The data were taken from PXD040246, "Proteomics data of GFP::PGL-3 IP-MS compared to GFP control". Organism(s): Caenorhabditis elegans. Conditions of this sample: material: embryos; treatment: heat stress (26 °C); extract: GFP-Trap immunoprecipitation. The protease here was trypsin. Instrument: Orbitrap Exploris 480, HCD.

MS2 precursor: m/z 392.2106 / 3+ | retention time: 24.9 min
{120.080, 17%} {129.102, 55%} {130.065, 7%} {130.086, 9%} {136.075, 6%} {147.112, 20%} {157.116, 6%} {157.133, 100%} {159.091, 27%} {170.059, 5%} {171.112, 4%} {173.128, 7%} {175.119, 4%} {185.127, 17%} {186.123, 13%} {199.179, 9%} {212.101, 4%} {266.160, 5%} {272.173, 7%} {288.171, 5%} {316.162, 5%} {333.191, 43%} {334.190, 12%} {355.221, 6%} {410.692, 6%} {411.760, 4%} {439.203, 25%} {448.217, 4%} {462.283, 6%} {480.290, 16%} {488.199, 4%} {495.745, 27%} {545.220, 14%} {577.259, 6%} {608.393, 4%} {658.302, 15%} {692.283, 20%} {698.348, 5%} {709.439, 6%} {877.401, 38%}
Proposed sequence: AIIGKDEDWK
Estimated probability: 0.90
Monoisotopic mass: 1173.6030 Da
Bond coverage: 8 of 9
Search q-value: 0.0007
Observed mass: 1173.610 Da
Residues whose order the peaks leave open: A1-I2
Labelled peaks: 129.102 [y1-H2O], 130.086 [y1-NH3], 147.112 [y1], 157.133 [a2], 159.091 [W immonium], 171.112 [int. IG], 185.127 [b2], 186.123 [int. GK], 316.162 [y2-NH3], 333.191 [y2], 410.692 [y6^2], 439.203 [y7^2], 448.217 [y3], 488.199 [int. KDED], 495.745 [y8^2], 577.259 [y4], 692.283 [y5], 877.401 [y7]